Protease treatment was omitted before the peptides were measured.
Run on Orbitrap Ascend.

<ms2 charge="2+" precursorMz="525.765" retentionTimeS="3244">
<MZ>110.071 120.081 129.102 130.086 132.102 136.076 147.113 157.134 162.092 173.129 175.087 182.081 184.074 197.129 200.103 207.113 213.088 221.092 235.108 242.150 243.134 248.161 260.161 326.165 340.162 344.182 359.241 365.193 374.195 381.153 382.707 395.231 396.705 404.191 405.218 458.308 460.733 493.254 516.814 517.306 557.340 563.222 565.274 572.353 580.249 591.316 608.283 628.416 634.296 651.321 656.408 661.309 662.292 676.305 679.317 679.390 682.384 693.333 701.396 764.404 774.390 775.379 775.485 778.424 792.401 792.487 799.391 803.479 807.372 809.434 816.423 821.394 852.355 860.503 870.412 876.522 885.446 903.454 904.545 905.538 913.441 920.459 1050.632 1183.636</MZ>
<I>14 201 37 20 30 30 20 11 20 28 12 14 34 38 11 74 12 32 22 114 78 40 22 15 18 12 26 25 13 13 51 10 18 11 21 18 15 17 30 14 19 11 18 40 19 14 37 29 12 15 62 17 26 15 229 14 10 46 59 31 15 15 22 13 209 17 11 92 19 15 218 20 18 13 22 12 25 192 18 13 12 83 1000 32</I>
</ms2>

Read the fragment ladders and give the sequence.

The precursor appears at m/z 525.765 with charge 2+; its neutral mass is 1049.515 Da.

Take water plus a proton (19.018) as the start and read the y series from the C-terminus:
y1 132.102: +113.084 = L/I
y3 359.241: +227.139 = a gap that fits A + R, or L/I + N, or Q + V (order open)
y4 458.308: +99.067 = V
y5 572.353: +114.045 = N
y6 701.396: +129.043 = E
y7 816.423: +115.027 = D
y8 903.454: +87.031 = S
The last y ion falls 147.07 short of MH+, which corresponds to F

That gives FSDENV{227.139}L; these steps do not settle the rest. L is written for L/I.

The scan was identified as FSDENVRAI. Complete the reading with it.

The gap of 227.139 is RA, calculated 227.138.
Whole peptide: calculated 1049.514 Da, measured 1049.515.

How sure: 99%
Ion assignments:
132.102	y1
359.241	y3
458.308	y4
572.353	y5
701.396	y6
816.423	y7
903.454	y8
235.108	b2
799.391	y7-NH3
885.446	y8-H2O
207.113	a2
120.081	F immonium
Probable second peptide in the scan: VQHQDALQI (2+), giving y2 260.161, b3 365.193, b4 493.254, b5 608.283, b6 679.317, b7 792.401, b8 920.459